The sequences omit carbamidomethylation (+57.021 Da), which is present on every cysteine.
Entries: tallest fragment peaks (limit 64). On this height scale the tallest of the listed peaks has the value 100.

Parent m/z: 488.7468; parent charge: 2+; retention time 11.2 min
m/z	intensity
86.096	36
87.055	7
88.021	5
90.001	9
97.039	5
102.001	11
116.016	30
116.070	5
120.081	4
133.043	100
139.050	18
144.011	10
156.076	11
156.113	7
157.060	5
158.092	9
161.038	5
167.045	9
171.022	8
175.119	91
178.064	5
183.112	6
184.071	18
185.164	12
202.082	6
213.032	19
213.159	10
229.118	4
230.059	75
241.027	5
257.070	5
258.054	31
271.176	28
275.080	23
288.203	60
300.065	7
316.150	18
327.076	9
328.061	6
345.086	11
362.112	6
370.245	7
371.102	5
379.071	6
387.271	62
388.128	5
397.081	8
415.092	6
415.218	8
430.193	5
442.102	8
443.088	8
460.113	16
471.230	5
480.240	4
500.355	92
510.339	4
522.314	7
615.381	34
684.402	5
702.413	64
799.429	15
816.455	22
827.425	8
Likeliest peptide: CNSDLVIR (fairly confident) or CNSDIVIR (doubtful)
Mass alone cannot separate the I and L versions.
Calculated mass: 975.4808 Da | Precursor mass error: -1.8 ppm | Share of listed intensity explained: 70% | Termini: one end was not made by the enzyme | Order taken from the database: none
Marked peaks (top candidate):
ion	m/z
immonium L/I	86.096
immonium N	87.055
a1	133.043
y1-NH3	158.092
y1	175.119
internal NS-H2O	184.071
internal LV-CO	185.164
internal NS	202.082
internal LV	213.159
internal DL	229.118
b2-H2O	257.070
b2-NH3	258.054
y2-NH3	271.176
b2	275.080
y2	288.203
internal SDL	316.150
b3-NH3	345.086
b3	362.112
y3-NH3	370.245
y3	387.271
internal SDLV	415.218
internal NSDL	430.193
b4-NH3	460.113
y4	500.355
y5	615.381
y6-H2O	684.402
y6	702.413
y7-NH3	799.429
y7	816.455

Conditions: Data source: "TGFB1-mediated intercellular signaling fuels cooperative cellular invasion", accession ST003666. Source species: Homo sapiens. For digestion, trypsin was used. Run on Thermo Orbitrap Fusion Lumos Tribrid, fragmented with HCD.